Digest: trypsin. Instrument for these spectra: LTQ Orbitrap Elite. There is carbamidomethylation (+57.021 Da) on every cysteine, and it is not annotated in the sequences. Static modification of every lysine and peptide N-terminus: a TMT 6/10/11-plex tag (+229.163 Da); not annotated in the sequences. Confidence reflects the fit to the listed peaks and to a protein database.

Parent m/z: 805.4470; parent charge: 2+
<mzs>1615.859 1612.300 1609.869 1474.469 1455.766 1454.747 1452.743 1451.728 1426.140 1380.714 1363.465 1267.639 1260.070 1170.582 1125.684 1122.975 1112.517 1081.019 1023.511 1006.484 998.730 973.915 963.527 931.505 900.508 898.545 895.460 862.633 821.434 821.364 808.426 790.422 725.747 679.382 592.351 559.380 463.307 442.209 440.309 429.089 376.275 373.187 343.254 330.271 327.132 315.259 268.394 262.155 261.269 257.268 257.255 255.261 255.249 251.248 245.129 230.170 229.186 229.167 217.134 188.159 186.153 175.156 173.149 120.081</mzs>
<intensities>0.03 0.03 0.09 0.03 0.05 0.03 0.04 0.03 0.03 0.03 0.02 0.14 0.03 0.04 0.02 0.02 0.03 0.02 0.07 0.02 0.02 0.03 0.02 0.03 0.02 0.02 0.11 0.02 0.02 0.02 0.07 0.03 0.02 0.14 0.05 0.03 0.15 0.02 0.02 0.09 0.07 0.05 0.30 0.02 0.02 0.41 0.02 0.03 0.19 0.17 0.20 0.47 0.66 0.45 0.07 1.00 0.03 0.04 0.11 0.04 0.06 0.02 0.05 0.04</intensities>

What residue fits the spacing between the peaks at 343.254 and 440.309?
The spacing of 97.055 matches proline (P), whose residue mass is 97.053.

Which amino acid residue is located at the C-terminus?
The residue is lysine (K).

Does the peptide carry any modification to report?
No, nothing to report.

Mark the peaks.
y1+ +K (376.275) | y2+ +S (463.307) | y3+ +E (592.351) | y4+ +S (679.382) | y5+ +E (808.426) | y6+ +S (895.460) | y7+ +Q (1023.511) | y8+ +F (1170.582) | y9+ +P (1267.639) | b1+ +L (343.254) | b2+ +P (440.309) | b6+ (931.505) | y5-H2O+ (790.422) | y7-NH3+ (1006.484) | a1+ (315.259) | a3+ (559.380) | internal-PFQ (373.187) | F immonium (120.081) | whole tag (230.170)

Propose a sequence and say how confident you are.
LPFQSESESK
Probability: 99%
Close rivals: nothing close